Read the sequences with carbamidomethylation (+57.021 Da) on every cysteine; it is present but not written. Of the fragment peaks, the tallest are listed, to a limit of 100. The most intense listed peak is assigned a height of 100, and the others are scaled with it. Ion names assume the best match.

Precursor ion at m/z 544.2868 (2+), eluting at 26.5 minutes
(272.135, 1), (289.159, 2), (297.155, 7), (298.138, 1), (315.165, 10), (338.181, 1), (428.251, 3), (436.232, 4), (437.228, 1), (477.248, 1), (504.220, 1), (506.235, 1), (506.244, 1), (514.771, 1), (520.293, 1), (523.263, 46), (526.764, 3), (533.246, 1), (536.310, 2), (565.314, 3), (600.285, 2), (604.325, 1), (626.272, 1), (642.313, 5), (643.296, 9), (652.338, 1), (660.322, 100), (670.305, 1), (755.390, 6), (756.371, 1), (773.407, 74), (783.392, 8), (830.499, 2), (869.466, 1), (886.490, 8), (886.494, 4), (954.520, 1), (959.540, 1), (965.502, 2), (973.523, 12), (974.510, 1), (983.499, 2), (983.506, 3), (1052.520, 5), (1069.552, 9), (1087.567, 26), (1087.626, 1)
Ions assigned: 289.159 (y2), 436.232 (y3), 523.263 (y4), 660.322 (y5), 773.407 (y6), 886.490 (y7), 973.523 (y8), 315.165 (b3), 428.251 (b4), 565.314 (b5), 652.338 (b6), 272.135 (y2-NH3), 506.235 (y4-NH3), 642.313 (y5-H2O), 643.296 (y5-NH3), 755.390 (y6-H2O), 869.466 (y7-NH3), 297.155 (b3-H2O), 298.138 (b3-NH3), 1087.567 (prec), 338.181 (int. IHS)
Sequence: NSIIHSFNR [99%]
PTMs: none
Error: +1.8 ppm
Intensity explained: 84%
Bond coverage: 7 of 8
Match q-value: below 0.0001
Precursor neutral mass: 1086.559 Da

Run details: The sample is from Chryseobacterium nematophagum. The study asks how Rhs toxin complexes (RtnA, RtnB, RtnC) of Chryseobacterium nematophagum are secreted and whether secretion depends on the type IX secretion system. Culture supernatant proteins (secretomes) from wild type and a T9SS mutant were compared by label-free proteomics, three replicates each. Sample details: material: culture supernatant (secreted proteins); time: overnight culture; extract: TCA precipitation. Digestion of the proteins employed trypsin. Measurements were performed with timsTOF HT as the instrument.